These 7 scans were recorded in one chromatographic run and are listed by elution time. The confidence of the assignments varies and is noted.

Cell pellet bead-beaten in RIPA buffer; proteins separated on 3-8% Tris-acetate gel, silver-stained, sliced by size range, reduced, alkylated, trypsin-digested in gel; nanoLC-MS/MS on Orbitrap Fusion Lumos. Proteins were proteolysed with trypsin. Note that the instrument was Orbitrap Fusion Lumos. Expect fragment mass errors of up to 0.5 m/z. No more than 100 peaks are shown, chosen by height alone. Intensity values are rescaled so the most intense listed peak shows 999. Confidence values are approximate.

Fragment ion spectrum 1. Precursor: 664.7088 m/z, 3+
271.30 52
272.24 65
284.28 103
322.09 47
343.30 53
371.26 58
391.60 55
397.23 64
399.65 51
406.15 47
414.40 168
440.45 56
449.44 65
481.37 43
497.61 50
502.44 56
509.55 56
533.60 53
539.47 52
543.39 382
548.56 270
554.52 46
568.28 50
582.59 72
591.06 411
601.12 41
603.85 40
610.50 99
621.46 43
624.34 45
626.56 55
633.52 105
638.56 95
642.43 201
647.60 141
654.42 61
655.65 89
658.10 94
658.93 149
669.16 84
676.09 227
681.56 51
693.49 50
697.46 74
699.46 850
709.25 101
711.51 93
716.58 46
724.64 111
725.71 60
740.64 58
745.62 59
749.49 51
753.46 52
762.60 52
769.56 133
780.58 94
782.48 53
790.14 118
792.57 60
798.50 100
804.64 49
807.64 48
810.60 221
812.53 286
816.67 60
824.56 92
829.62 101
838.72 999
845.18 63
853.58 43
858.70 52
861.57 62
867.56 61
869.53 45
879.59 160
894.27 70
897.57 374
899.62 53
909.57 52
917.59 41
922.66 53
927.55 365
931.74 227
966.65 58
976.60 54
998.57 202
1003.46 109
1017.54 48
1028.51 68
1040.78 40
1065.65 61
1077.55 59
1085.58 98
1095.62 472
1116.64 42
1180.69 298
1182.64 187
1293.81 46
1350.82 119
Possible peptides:
1) K[Methyl]KPLETVSPADLGVEAAPR [40%]
2) KK[Methyl]PLETVSPADLGVEAAPR [40%]
3) another sequence or form [20%]
Ions assigned (top candidate): 272.24 y2+; 343.30 y3+; 414.40 y4+; 543.39 y5+; 642.43 y6+; 699.46 y7+; 812.53 y8+; 927.55 y9+; 998.57 y10+; 1095.62 y11+; 548.56 y11++; 1182.64 y12+; 271.30 b2+; 481.37 b4+; 610.50 b5+; 711.51 b6+; 810.60 b7+; 897.57 b8+; 1065.65 b10+; 1180.69 b11+; 591.06 b11++; 1293.81 b12+; 647.60 b12++; 1350.82 b13+; 676.09 b13++; 790.14 b15++; 397.23 y4-NH3+; 693.49 b6-H2O+; 792.57 b7-H2O+; 879.59 b8-H2O+; 976.60 b9-H2O+; 638.56 b12-H2O++; 658.93 p-H2O+++

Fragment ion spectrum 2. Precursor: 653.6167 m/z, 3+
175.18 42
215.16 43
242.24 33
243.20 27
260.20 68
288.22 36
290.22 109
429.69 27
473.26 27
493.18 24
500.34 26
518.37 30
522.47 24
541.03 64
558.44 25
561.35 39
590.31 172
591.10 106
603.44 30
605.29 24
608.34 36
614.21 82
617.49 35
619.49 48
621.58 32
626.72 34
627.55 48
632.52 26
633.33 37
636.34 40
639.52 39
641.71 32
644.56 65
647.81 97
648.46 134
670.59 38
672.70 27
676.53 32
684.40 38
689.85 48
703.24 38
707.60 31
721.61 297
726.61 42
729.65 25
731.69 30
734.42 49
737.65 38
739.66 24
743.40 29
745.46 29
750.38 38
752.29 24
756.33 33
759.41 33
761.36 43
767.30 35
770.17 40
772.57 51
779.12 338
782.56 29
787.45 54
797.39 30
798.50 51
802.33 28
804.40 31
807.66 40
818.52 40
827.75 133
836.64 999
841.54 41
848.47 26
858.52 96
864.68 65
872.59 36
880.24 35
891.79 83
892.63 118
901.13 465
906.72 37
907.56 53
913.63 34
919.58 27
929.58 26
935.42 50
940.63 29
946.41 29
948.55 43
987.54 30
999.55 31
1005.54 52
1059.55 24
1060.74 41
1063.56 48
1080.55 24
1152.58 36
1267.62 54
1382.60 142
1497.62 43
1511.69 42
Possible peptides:
1) [Carbamidomethyl]-TEDDFDVQYVERDDR [40%]
2) TE[Carbamidomethyl]DDFDVQYVERDDR [30%]
3) another sequence or form [30%]
Ions assigned (top candidate): 175.18 y1+; 290.22 y2+; 561.35 y4+; 1080.55 y8+; 590.31 y9++; 721.61 y11++; 779.12 y12++; 836.64 y13++; 901.13 y14++; 288.22 b2+; 891.79 y14-H2O++; 827.75 y13-H2O++ or y13-NH3++

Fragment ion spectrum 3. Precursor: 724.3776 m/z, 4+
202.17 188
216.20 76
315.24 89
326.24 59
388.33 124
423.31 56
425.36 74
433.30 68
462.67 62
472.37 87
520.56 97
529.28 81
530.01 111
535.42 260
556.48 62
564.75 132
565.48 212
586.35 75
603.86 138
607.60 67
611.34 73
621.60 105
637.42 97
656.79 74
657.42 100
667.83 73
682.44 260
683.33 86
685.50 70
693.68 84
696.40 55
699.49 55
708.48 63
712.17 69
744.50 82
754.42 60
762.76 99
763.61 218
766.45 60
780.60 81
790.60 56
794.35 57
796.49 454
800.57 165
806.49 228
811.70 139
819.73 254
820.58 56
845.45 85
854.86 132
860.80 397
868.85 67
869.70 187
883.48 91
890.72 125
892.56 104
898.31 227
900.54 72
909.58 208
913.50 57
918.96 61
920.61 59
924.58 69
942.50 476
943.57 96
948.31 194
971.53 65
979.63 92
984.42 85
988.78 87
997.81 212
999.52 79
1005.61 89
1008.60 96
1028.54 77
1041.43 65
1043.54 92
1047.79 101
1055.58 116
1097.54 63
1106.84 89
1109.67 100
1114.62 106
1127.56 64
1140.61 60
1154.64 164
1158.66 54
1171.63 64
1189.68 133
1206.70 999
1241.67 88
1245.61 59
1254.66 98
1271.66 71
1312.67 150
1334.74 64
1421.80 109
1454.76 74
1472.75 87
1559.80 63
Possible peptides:
1) SNLYGEHVVDGTTVSKPTVINFFVNR picked at isotope +1 [99%]
Backbone bonds with an ion: 18 of 25
Ions assigned: 388.33 y3+; 535.42 y4+; 682.44 y5+; 796.49 y6+; 909.58 y7+; 1008.60 y8+; 1109.67 y9+; 1206.70 y10+; 603.86 y10++; 1334.74 y11+; 1421.80 y12+; 811.70 y14++; 890.72 y16++; 948.31 y17++; 997.81 y18++; 806.49 y22+++; 860.80 y23+++; 898.31 y24+++; 202.17 b2+; 315.24 b3+; 900.54 b8+; 999.52 b9+; 1114.62 b10+; 1171.63 b11+; 586.35 b11++; 1472.75 b14+; 1559.80 b15+; 780.60 b15++; 1189.68 y10-NH3+; 988.78 y18-H2O++; 883.48 b8-NH3+; 1097.54 b10-NH3+; 1154.64 b11-NH3+; 1254.66 b12-H2O+; 1454.76 b14-H2O+; 971.53 a9+; 1106.84 b21++ or y20-H2O++; 683.33 y5+ iso1

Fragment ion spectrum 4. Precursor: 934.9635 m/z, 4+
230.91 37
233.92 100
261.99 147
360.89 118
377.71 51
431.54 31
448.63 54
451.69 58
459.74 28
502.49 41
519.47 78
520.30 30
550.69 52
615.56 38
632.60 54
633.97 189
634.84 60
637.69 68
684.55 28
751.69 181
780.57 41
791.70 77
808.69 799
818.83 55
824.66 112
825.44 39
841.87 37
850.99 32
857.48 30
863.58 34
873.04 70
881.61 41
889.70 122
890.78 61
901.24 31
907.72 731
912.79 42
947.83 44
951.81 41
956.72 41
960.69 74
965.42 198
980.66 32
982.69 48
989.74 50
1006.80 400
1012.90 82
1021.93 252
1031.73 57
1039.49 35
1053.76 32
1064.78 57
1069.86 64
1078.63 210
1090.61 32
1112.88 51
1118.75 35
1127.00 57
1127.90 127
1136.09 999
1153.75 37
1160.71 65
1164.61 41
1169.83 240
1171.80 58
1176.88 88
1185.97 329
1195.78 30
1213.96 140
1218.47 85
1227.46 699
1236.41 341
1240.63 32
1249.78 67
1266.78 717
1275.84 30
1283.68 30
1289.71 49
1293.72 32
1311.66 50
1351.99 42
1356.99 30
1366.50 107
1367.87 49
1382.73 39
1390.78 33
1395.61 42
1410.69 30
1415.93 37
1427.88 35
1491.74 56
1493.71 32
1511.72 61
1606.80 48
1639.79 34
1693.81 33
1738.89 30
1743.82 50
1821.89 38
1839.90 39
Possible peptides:
1) DNFAALKEAAEETTN[Deamidated]HGELLDVTPYVVGNSVYLR [95%]
Backbone bonds with an ion: 22 of 33
Ions assigned: 550.69 y4+; 637.69 y5+; 751.69 y6+; 808.69 y7+; 907.72 y8+; 1006.80 y9+; 1169.83 y10+; 1266.78 y11+; 633.97 y11++; 1367.87 y12+; 519.47 b5+; 632.60 b6+; 960.69 b9+; 1031.73 b10+; 1160.71 b11+; 1289.71 b12+; 1390.78 b13+; 1606.80 b15+; 901.24 b17++; 965.42 b18++; 1021.93 b19++; 1078.63 b20++; 1136.09 b21++; 1185.97 b22++; 1236.41 b23++; 824.66 b23+++; 1366.50 b25++; 502.49 b5-NH3+; 615.56 b6-NH3+; 1176.88 b22-H2O++; 1227.46 b23-H2O++; 889.70 b8+ or y8-H2O+; 520.30 b5+ iso1

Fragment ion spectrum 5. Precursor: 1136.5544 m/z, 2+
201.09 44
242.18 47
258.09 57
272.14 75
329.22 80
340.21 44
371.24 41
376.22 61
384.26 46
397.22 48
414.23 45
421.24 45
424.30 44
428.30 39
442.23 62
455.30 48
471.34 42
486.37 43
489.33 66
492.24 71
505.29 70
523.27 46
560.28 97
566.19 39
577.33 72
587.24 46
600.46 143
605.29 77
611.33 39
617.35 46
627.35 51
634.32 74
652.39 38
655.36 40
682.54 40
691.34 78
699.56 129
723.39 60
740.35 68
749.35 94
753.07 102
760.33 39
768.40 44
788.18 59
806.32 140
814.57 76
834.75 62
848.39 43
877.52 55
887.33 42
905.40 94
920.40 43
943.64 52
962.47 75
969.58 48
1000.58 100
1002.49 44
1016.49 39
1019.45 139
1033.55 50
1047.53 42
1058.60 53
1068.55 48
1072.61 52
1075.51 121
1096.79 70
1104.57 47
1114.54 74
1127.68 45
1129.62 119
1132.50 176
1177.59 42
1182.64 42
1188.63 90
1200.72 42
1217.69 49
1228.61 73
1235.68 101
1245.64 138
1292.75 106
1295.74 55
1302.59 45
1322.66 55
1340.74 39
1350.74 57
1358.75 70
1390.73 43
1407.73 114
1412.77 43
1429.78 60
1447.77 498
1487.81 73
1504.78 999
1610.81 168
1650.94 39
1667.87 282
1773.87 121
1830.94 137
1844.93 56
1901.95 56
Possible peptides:
1) GIAEAYYPD[Carbamidomethyl]YEEDVNLLLK [60%]
2) GIAEAYYPDYEE[Carbamidomethyl]DVNLLLK [5%]
3) GIAEAYYPDYE[Carbamidomethyl]EDVNLLLK [5%]
4) another sequence or form [30%]
Ions assigned (top candidate): 486.37 y4+; 600.46 y5+; 699.56 y6+; 814.57 y7+; 943.64 y8+; 1072.61 y9+; 1235.68 y10+; 1407.73 y11+; 1504.78 y12+; 753.07 y12++; 1667.87 y13+; 1830.94 y14+; 1901.95 y15+; 242.18 b3+; 371.24 b4+; 442.23 b5+; 605.29 b6+; 768.40 b7+; 682.54 y6-NH3+; 1217.69 y10-H2O+; 1390.73 y11-NH3+; 1487.81 y12-NH3+; 424.30 b5-H2O+; 587.24 b6-H2O+; 1019.45 b9-H2O+; 1182.64 b10-H2O+; 414.23 a5+; 577.33 a6+; 740.35 a7+; 1127.68 p-H2O++

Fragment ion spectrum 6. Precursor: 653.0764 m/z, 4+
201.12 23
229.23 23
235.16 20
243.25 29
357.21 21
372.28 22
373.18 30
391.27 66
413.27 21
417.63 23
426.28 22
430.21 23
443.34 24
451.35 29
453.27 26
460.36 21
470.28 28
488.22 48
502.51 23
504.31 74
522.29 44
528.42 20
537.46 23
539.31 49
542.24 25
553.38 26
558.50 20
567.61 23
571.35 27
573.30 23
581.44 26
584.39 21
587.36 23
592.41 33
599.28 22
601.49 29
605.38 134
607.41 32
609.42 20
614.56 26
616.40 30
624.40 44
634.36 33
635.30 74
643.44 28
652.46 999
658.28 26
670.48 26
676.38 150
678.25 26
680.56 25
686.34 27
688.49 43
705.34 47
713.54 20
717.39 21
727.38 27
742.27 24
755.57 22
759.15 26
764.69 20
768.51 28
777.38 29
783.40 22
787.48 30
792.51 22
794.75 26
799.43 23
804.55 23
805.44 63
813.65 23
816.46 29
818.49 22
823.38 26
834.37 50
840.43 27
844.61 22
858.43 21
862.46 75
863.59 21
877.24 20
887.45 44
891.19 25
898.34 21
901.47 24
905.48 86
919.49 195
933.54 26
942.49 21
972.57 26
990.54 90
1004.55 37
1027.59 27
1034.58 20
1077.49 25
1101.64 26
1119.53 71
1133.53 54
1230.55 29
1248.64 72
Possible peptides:
1) VTADAFTAGAVELIEEAGGEATLSER picked at isotope +2 [99%]
Backbone bonds with an ion: 16 of 25
Ions assigned: 391.27 y3+; 504.31 y4+; 605.38 y5+; 676.38 y6+; 805.44 y7+; 862.46 y8+; 919.49 y9+; 990.54 y10+; 1119.53 y11+; 1248.64 y12+; 201.12 b2+; 777.38 b8+; 834.37 b9+; 905.48 b10+; 1004.55 b11+; 1133.53 b12+; 680.56 b14++; 373.18 y3-H2O+; 787.48 y7-H2O+; 901.47 y9-H2O+; 1230.55 y12-H2O+; 816.46 b9-H2O+; 863.59 y8+ iso1

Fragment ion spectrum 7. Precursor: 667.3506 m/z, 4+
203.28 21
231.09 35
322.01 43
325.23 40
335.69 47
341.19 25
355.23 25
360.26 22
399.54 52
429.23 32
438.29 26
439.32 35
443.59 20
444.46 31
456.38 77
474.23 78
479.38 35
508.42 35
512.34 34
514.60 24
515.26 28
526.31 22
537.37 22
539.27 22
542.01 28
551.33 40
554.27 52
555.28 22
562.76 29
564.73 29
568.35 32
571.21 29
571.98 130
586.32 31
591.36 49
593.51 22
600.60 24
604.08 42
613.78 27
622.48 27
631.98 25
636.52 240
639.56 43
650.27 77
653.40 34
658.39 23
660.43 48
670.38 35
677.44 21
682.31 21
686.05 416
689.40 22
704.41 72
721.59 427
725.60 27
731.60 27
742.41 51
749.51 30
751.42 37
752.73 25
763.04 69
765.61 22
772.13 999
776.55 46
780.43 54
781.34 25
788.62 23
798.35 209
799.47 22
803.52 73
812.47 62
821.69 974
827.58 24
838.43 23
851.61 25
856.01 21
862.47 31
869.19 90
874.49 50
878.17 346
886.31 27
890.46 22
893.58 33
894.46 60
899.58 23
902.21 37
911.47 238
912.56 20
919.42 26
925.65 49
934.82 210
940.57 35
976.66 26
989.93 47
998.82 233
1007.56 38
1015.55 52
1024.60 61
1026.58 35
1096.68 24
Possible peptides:
1) TEENPVQILVTAVENAAPREETVR picked at isotope +1 [99%]
Backbone bonds with an ion: 13 of 23
Ions assigned: 571.98 y10++; 636.52 y11++; 686.05 y12++; 721.59 y13++; 772.13 y14++; 821.69 y15++; 878.17 y16++; 934.82 y17++; 998.82 y18++; 231.09 b2+; 360.26 b3+; 474.23 b4+; 571.21 b5+; 670.38 b6+; 798.35 b7+; 911.47 b8+; 1024.60 b9+; 869.19 y16-H2O++; 799.47 b7+ iso1; 912.56 b8+ iso1